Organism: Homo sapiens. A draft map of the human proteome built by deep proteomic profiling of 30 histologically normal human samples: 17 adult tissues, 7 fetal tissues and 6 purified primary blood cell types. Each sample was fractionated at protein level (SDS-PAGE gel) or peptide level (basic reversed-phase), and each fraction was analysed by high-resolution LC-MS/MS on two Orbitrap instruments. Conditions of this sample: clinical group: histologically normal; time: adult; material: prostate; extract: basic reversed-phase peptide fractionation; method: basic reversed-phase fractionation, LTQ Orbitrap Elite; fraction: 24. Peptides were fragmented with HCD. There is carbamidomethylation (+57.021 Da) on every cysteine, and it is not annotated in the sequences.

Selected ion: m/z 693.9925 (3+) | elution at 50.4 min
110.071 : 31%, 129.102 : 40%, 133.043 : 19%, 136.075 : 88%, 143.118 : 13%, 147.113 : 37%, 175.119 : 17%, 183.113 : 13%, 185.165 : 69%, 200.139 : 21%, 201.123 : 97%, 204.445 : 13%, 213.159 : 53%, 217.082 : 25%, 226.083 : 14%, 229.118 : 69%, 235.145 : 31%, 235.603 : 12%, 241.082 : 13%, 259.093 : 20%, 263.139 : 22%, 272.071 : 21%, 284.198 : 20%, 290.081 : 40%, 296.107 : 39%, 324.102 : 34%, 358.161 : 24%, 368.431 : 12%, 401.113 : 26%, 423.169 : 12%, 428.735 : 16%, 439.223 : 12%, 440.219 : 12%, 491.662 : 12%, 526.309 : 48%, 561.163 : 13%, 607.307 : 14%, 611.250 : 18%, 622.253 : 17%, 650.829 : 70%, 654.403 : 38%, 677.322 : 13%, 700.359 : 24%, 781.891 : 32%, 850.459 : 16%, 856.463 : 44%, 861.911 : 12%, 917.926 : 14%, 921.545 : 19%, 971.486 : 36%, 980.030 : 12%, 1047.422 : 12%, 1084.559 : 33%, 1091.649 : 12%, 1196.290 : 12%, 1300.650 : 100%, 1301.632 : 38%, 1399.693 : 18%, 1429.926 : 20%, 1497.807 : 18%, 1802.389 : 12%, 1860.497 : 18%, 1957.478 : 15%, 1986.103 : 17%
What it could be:
1. VEECYVSELDSDKHTIR: 99%
Formula: C87H138N24O33S
Calculated mass: 2078.9579 Da
Error: -1.1 ppm
Share of listed intensity explained: 60%
Precursor neutral mass: 2078.956 Da
Residues whose order the peaks leave open: V1-E2, E8-L9, S11-D12, H14-I16
Peaks accounted for: Imm-H 110.071 | Imm-C(cam) 133.043 | Imm-Y 136.075 | y1 175.119 | a2 201.123 | internal SE 217.082 | b2 229.118 | internal YV-CO 235.145 | internal EE-H2O 241.082 | internal EE 259.093 | internal YV 263.139 | internal EC-H2O 272.071 | internal EC 290.081 | internal CY-CO 296.107 | internal CY 324.102 | b3 358.161 | internal CYV 423.169 | y7(2+) 428.735 | y4 526.309 | y10(2+) 607.307 | y11(2+) 650.829 | y5 654.403 | y12(2+) 700.359 | y13(2+) 781.891 | y7 856.463 | y14(2+) 861.911 | y15-NH3(2+) 917.926 | y8 971.486 | y11 1300.650